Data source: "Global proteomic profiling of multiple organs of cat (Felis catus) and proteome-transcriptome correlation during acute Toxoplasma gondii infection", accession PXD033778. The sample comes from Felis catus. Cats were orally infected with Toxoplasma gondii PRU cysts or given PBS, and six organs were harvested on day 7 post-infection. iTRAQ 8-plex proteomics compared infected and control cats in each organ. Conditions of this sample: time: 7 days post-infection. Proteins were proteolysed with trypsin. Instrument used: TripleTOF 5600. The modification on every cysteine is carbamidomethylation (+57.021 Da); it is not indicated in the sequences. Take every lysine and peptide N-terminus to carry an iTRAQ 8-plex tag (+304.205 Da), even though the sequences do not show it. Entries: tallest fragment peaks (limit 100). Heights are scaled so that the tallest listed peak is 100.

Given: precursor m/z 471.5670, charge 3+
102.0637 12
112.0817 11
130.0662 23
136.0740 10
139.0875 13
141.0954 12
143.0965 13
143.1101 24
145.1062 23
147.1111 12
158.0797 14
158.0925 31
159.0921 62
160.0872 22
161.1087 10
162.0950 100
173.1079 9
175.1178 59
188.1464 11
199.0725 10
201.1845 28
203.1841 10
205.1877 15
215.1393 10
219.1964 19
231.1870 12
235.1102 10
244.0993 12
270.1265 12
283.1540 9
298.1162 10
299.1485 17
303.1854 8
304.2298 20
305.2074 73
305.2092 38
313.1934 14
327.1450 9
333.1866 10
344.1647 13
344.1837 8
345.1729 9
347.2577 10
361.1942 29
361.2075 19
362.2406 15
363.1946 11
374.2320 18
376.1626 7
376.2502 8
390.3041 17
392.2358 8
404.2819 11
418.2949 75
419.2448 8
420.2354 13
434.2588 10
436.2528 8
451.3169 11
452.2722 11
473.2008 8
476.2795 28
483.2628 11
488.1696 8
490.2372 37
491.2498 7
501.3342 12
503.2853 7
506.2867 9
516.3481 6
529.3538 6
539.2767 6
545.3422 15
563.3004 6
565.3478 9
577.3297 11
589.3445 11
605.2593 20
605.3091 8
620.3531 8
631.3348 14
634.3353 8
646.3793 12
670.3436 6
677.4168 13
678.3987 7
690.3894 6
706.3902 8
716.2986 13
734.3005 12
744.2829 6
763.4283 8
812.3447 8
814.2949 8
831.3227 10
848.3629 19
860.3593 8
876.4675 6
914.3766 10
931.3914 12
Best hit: LM(ox)NEDEWR (90%)
Mods: oxidation on M2
Formula: C53[13C]7H93N16[15N]O20S
Precursor mass error: +5.9 ppm
Intensity explained: 28%
Bonds covered: 7 of 7
Residues whose order the peaks leave open: none
Labelled peaks:
| m/z | ion |
|---|---|
| 158.0925 | y1-NH3+ |
| 159.0921 | Imm-W |
| 175.1178 | y1+ |
| 305.2092 | intact tag |
| 344.1647 | y2-NH3+ |
| 361.1942 | y2+ |
| 390.3041 | a1+ |
| 418.2949 | b1+ |
| 490.2372 | y3+ |
| 605.2593 | y4+ |
| 716.2986 | y5-H2O+ |
| 734.3005 | y5+ |
| 831.3227 | y6-NH3+ |
| 848.3629 | y6+ |